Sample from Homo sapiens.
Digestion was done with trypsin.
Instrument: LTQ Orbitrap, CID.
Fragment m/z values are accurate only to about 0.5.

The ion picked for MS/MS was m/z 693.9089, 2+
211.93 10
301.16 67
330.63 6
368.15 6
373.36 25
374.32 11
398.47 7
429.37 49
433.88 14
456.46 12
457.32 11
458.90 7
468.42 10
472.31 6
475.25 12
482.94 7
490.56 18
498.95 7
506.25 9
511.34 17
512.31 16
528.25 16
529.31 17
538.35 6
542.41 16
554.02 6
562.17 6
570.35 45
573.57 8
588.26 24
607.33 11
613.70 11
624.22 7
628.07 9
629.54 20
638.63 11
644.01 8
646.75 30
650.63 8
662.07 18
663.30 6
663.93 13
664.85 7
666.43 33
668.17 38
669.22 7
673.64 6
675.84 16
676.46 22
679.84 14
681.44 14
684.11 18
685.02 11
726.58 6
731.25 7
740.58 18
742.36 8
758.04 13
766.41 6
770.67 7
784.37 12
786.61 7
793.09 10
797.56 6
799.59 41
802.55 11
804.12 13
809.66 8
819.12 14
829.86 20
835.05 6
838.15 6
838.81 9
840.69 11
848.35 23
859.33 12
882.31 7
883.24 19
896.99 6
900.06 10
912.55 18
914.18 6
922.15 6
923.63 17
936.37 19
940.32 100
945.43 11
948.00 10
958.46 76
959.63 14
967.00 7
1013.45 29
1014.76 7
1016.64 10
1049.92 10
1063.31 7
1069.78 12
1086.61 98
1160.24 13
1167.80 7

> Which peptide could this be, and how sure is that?
M(ox)LITILGTVKPNA (confidence 99%)

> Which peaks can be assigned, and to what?
1086.61 → b10
958.46 → b9
301.16 → y3
429.37 → y4
570.35 → b5-H2O
799.59 → y8
1013.45 → y10
588.26 → b5
629.54 → y6
912.55 → y9
511.34 → y5-NH3
528.25 → y5
959.63 → b9 iso1
859.33 → b8
475.25 → b4

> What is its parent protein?
Galectin-3 (LGALS3, P17931), residues 130 to 142.

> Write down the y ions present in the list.
y3, y4, y5, y6, y8, y9 and y10.

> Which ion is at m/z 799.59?
That's y8 at m/z 799.59, in other words the last 8 residues (LGTVKPNA), charge 1+.

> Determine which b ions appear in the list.
b4, b5, b8, b9 and b10.